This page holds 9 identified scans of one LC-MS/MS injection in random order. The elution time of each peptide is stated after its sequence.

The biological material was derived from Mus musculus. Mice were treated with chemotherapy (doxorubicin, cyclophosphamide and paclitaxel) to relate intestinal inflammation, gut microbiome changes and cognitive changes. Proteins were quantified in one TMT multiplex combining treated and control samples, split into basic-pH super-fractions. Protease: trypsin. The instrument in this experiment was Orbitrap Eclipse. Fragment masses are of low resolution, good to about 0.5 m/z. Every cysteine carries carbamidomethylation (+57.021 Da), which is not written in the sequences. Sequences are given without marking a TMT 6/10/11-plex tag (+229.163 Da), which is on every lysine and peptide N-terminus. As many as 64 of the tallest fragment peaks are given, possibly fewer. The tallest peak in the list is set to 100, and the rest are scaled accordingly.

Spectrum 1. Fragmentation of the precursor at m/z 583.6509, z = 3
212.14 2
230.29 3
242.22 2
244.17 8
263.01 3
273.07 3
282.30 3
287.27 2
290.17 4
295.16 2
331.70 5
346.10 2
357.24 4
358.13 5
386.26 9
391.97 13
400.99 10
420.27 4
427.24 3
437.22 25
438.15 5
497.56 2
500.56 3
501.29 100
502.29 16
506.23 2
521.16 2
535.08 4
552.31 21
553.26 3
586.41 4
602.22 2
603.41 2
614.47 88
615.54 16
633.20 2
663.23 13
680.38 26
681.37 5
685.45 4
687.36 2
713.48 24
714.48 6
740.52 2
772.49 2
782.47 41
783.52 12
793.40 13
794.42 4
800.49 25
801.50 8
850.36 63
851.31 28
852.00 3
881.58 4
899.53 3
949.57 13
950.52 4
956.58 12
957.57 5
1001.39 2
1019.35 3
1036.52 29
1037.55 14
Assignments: 501.29 -> b3+; 614.47 -> b4+; 850.36 -> y7+; 782.47 -> b6-H2O+; 1036.52 -> y9+; 851.31 -> y7+ isotope; 680.38 -> y5+; 800.49 -> b6+; 437.22 -> y3+; 713.48 -> b5+; 552.31 -> y4+; 502.29 -> b3+ isotope; 615.54 -> b4+ isotope; 1037.55 -> y9+ isotope; 949.57 -> y8+; 663.23 -> y5-NH3+; 793.40 -> y6+; 956.58 -> b8+; 783.52 -> b6-H2O+ isotope; 400.99 -> b6++; 386.26 -> b2+; 801.50 -> b6+ isotope; 714.48 -> b5+ isotope; 681.37 -> y5+ isotope; 438.15 -> y3+ isotope; 957.57 -> b8+ isotope; 586.41 -> a4+; 794.42 -> y6+ isotope; 950.52 -> y8+ isotope; 290.17 -> y2+; 685.45 -> a5+; 881.58 -> b7-H2O+; 420.27 -> y3-NH3+; 899.53 -> b7+; 553.26 -> y4+ isotope; 287.27 -> b1+; 772.49 -> a6+
Best hit: GVDIVSVGLQDFDR
Estimated probability: 0.99
Could also be: none in contention
Recorded at 53.7 min

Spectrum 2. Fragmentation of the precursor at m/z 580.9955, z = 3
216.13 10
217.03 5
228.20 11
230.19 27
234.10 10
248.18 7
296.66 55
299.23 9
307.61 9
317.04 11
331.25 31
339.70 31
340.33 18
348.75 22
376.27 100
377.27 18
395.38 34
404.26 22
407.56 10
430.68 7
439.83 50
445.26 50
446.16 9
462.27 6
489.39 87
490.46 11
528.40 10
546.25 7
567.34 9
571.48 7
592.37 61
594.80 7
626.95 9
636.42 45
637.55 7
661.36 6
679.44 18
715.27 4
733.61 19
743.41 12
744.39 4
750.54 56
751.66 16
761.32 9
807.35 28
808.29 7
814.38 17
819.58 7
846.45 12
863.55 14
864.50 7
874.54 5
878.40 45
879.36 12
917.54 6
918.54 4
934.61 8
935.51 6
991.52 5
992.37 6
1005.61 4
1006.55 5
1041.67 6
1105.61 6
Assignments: 376.27 -> y1+; 489.39 -> y2+; 592.37 -> b4+; 750.54 -> y4+; 296.66 -> b4++; 445.26 -> b3+; 439.83 -> b7++; 636.42 -> y3+; 878.40 -> b7+; 395.38 -> b6-H2O++; 807.35 -> b6+; 404.26 -> b6++; 340.33 -> b5++; 377.27 -> y1+ isotope; 679.44 -> b5+; 751.66 -> y4+ isotope; 863.55 -> y5+; 846.45 -> y5-NH3+; 879.36 -> b7+ isotope; 490.46 -> y2+ isotope; 446.16 -> b3+ isotope; 626.95 -> b10++; 934.61 -> y6+; 864.50 -> y5+ isotope; 430.68 -> b7-H2O++; 637.55 -> y3+ isotope; 808.29 -> b6+ isotope; 1105.61 -> b9+; 661.36 -> b5-H2O+; 917.54 -> y6-NH3+; 991.52 -> b8+; 918.54 -> y6-NH3+ isotope
Best hit: SGAM[+15.9949]SQALNFIK
Estimated probability: 0.99
Could also be: none in contention
Recorded at 37.9 min

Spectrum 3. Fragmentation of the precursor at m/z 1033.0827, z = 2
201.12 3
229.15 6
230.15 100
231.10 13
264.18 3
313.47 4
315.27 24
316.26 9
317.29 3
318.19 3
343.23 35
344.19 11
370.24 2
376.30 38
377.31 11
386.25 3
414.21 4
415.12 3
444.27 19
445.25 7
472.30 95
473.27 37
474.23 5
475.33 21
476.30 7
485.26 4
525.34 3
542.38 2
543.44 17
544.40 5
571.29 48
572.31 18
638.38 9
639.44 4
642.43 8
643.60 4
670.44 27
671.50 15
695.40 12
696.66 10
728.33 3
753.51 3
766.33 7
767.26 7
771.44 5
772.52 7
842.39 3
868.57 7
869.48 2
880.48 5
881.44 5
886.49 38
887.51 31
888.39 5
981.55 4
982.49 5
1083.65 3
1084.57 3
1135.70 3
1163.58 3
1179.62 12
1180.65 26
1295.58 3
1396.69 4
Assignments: 472.30 -> b2+; 571.29 -> b3+; 376.30 -> y1+; 886.49 -> b6+; 473.27 -> b2+ isotope; 343.23 -> b1+; 670.44 -> b4+; 315.27 -> a1+; 475.33 -> y2+; 444.27 -> a2+; 572.31 -> b3+ isotope; 543.44 -> a3+; 671.50 -> b4+ isotope; 1179.62 -> y9+; 695.40 -> y4+; 377.31 -> y1+ isotope; 638.38 -> y3+; 642.43 -> a4+; 476.30 -> y2+ isotope; 766.33 -> y5+; 868.57 -> b6-H2O+; 880.48 -> y6+; 771.44 -> b5+; 981.55 -> y7+; 639.44 -> y3+ isotope; 753.51 -> b5-H2O+; 1084.57 -> b8+
Best hit: LEVVTDPTTNAGYVK
Estimated probability: 0.99
Could also be: none in contention
Recorded at 40.1 min

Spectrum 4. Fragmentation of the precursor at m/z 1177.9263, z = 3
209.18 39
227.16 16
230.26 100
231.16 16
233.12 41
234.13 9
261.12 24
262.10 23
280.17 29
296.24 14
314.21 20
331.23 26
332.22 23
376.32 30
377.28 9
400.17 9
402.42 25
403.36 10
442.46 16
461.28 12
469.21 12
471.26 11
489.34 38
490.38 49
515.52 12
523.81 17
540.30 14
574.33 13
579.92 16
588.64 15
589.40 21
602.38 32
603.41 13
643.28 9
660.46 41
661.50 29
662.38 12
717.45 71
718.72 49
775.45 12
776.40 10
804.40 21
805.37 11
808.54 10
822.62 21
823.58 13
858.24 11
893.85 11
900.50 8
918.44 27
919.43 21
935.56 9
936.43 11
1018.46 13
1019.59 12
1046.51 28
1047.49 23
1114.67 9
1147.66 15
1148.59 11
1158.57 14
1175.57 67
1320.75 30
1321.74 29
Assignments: 717.45 -> b5+; 1175.57 -> b9+; 490.38 -> y2+; 660.46 -> y4+; 489.34 -> b3+; 602.38 -> b4+; 1320.75 -> y10+; 376.32 -> y1+; 1321.74 -> y10+ isotope; 1046.51 -> b8+; 918.44 -> b7+; 331.23 -> b1+; 402.42 -> b2+; 1047.49 -> b8+ isotope; 804.40 -> b6+; 589.40 -> y3+; 822.62 -> b13++; 1158.57 -> b9-NH3+; 603.41 -> b4+ isotope; 775.45 -> y5+; 461.28 -> a3+; 805.37 -> b6+ isotope; 858.24 -> b14++; 471.26 -> b3-H2O+; 377.28 -> y1+ isotope; 900.50 -> b7-H2O+ or y15-H2O++
Best hit: TASIDSNQEPYAHAAPESIPATFEDAVNK
Estimated probability: 0.99
Could also be: none in contention
Recorded at 45.5 min

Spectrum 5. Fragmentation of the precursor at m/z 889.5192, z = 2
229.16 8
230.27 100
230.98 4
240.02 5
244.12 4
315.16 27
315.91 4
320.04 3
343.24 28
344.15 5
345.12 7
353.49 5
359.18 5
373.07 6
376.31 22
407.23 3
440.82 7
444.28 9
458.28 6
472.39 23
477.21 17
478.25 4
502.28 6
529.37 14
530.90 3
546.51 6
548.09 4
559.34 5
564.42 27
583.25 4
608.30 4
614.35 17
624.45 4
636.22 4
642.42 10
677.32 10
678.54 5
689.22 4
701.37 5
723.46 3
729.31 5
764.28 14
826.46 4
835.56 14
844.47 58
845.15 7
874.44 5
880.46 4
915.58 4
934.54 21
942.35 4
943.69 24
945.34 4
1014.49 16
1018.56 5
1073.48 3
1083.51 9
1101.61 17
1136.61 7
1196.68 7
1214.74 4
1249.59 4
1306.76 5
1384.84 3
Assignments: 844.47 -> b6+; 343.24 -> b1+; 564.42 -> y3+; 315.16 -> a1+; 943.69 -> b7+; 472.39 -> b2+; 376.31 -> y1+; 934.54 -> y7+; 477.21 -> y2+; 614.35 -> a4+; 1101.61 -> b9+; 1014.49 -> b8+; 835.56 -> y6+; 764.28 -> y5+; 529.37 -> b3+; 677.32 -> y4+; 642.42 -> b4+; 444.28 -> a2+; 1083.51 -> b9-H2O+; 1196.68 -> b10-H2O+; 1136.61 -> y9+; 359.18 -> y1-NH3+; 701.37 -> a5+; 729.31 -> b5+; 1306.76 -> y11+; 915.58 -> a7+; 624.45 -> b4-H2O+; 826.46 -> b6-H2O+; 1214.74 -> b10+; 478.25 -> y2+ isotope; 1384.84 -> b12-H2O+
Best hit: LEGLSDVASISTK
Estimated probability: 0.99
Could also be: none in contention
Recorded at 45.5 min

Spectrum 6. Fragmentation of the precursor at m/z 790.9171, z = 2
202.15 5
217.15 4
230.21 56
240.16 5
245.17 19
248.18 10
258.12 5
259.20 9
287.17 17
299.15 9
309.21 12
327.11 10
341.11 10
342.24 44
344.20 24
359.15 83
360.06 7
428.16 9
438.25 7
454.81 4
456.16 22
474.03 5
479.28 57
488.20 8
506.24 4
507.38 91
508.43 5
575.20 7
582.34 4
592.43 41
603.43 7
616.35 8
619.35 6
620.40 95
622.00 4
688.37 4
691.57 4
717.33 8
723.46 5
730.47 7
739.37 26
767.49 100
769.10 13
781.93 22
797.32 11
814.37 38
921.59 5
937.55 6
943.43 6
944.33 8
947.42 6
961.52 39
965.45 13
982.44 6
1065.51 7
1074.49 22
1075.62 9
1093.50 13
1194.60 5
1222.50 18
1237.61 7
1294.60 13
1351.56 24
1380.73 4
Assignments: 767.49 -> b5+; 620.40 -> b4+; 507.38 -> b3+; 359.15 -> y3+; 479.28 -> a3+; 592.43 -> a4+; 961.52 -> y8+; 814.37 -> y7+; 739.37 -> a5+; 344.20 -> b2+; 781.93 -> p-H2O++; 1074.49 -> y9+; 245.17 -> y2-NH3+; 1222.50 -> b9+; 287.17 -> b1+; 1093.50 -> b8+; 1294.60 -> y11+; 965.45 -> b7+; 797.32 -> y7-NH3+; 341.11 -> y3-H2O+; 327.11 -> b2-NH3+; 1075.62 -> y9+ isotope; 259.20 -> a1+; 944.33 -> y8-NH3+; 717.33 -> y6+; 616.35 -> y5+; 488.20 -> y4+; 1237.61 -> y10+; 360.06 -> y3+ isotope; 1065.51 -> a8+; 943.43 -> y8-H2O+; 937.55 -> a7+; 619.35 -> y10++; 947.42 -> b7-H2O+; 508.43 -> b3+ isotope; 1194.60 -> a9+
Best hit: GGYIFPTQEPSR
Estimated probability: 0.99
Could also be: none in contention
Recorded at 32.4 min

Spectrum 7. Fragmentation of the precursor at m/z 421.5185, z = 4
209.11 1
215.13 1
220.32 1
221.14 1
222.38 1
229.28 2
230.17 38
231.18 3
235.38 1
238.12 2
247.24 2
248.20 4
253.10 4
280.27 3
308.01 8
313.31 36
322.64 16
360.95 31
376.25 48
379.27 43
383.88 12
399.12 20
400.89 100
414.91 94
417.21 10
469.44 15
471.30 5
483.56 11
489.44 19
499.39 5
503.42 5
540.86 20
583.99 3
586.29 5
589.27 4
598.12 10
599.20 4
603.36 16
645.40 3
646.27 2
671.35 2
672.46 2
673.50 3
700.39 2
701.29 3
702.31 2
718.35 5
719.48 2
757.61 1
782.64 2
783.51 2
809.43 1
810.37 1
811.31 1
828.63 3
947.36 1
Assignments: 414.91 -> b4++; 376.25 -> y1+; 379.27 -> b3++; 360.95 -> b6+++; 540.86 -> b6++; 399.12 -> b7+++; 489.44 -> y2+; 322.64 -> b5+++ or y7-H2O+++; 603.36 -> y3+; 483.56 -> b5++; 417.21 -> p-H2O++++; 598.12 -> b7++; 586.29 -> y3-NH3+; 471.30 -> y2-H2O+; 718.35 -> y4+; 645.40 -> b8-H2O++; 828.63 -> b4+; 672.46 -> a2+; 719.48 -> y4+ isotope
Best hit: KLGAHDNLK
Estimated probability: 0.99
Could also be: none in contention
Recorded at 17.0 min

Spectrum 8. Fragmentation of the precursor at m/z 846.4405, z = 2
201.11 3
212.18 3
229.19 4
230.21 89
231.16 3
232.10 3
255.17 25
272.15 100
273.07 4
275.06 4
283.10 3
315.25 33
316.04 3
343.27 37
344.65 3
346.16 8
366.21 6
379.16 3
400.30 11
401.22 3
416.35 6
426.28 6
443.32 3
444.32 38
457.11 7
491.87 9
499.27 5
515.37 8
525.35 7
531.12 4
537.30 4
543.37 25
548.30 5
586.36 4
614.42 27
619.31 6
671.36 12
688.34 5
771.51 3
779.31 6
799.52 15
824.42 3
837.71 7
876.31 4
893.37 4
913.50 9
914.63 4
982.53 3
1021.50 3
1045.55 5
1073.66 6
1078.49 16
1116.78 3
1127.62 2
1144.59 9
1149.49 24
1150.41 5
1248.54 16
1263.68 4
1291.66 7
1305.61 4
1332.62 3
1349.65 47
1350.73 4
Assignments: 272.15 -> y2+; 1349.65 -> y12+; 444.32 -> b2+; 343.27 -> b1+; 315.25 -> a1+; 614.42 -> b4+; 255.17 -> y2-NH3+; 543.37 -> b3+; 1149.49 -> y10+; 1078.49 -> y9+; 1248.54 -> y11+; 799.52 -> b6+; 671.36 -> b5+; 913.50 -> b7+; 1144.59 -> b9+; 515.37 -> a3+; 1291.66 -> b10+; 525.35 -> b3-H2O+; 416.35 -> a2+; 426.28 -> b2-H2O+; 1073.66 -> b8+; 619.31 -> y5+; 779.31 -> y6+; 1150.41 -> y10+ isotope; 1045.55 -> a8+; 548.30 -> y4+; 1263.68 -> a10+; 893.37 -> y7+; 1350.73 -> y12+ isotope; 876.31 -> y7-NH3+; 914.63 -> b7+ isotope; 586.36 -> a4+; 1021.50 -> y8+; 401.22 -> y3+; 771.51 -> a6+; 1332.62 -> y12-NH3+; 1127.62 -> b9-NH3+
Best hit: ITVAGQNCAFEPR
Estimated probability: 0.99
Could also be: none in contention
Recorded at 31.6 min

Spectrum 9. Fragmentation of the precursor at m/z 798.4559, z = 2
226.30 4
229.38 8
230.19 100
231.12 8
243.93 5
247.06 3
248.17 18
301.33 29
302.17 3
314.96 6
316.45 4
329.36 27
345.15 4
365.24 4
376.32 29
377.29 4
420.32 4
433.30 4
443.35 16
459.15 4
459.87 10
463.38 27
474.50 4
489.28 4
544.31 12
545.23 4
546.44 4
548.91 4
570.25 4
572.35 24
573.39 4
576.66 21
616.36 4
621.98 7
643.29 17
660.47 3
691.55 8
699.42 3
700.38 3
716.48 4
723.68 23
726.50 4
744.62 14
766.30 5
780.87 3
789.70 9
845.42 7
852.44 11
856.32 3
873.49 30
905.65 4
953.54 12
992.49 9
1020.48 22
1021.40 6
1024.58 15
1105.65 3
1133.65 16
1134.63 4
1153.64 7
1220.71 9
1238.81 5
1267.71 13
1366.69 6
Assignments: 873.49 -> b6+; 376.32 -> y1+; 301.33 -> a1+; 329.36 -> b1+; 463.38 -> y2+; 572.35 -> b3+; 723.68 -> y4+; 1020.48 -> b7+; 576.66 -> y3+; 643.29 -> b4+; 1133.65 -> b8+; 443.35 -> b2+; 1024.58 -> y7+; 744.62 -> b5+; 1267.71 -> y9+; 544.31 -> a3+; 953.54 -> y6+; 852.44 -> y5+; 789.70 -> p-H2O++; 992.49 -> a7+; 1220.71 -> b9+; 1153.64 -> y8+; 845.42 -> a6+; 1021.40 -> b7+ isotope; 726.50 -> b5-H2O+; 716.48 -> a5+; 573.39 -> b3+ isotope; 377.29 -> y1+ isotope; 1134.63 -> b8+ isotope; 856.32 -> b6-NH3+; 1105.65 -> a8+
Best hit: VNEATEFLSK
Estimated probability: 0.99
Could also be: none in contention
Recorded at 41.4 min